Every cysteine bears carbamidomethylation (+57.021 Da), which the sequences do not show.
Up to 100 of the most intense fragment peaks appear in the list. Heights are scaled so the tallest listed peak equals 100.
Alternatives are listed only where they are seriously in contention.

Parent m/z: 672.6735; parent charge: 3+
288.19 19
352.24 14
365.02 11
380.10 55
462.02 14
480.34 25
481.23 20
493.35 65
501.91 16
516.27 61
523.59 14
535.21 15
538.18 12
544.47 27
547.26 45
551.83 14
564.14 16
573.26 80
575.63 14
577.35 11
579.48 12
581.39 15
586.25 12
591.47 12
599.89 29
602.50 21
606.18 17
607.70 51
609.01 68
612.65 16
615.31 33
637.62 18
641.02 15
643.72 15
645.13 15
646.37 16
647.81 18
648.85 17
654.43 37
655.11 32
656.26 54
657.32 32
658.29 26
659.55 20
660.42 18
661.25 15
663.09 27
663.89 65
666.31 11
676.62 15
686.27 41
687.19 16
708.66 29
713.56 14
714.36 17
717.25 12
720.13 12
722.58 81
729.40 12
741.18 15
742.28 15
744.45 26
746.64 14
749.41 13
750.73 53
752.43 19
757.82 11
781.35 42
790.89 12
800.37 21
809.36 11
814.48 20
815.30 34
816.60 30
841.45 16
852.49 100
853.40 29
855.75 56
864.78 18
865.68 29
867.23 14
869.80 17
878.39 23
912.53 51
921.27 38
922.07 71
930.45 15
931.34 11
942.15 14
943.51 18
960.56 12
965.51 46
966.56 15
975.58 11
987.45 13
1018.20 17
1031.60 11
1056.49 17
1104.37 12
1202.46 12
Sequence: CKPDTIVDSAENLGEVLR (secure)
Mods: only the fixed ones; Theoretical neutral mass: 2014.9994 Da; Bonds covered: 8 of 17; Precursor neutral mass: 2014.999 Da; Termini: one end was not made by the enzyme; Residues whose order the peaks leave open: C1-V7, D8-E11
Fragment annotation: 288.19 y2, 516.27 y4, 544.47 y10++ or b10++, 573.26 y5, 609.01 b11++, 686.27 y6, 687.19 y6 iso1, 722.58 b13++, 750.73 b14++, 800.37 y7, 814.48 b7, 815.30 b15++, 864.78 b16++ or y16++, 921.27 b17++, 1202.46 y11

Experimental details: Proteolytic enzyme: trypsin. How were the ions fragmented? By CID. Fragment tolerance: 0.5 m/z.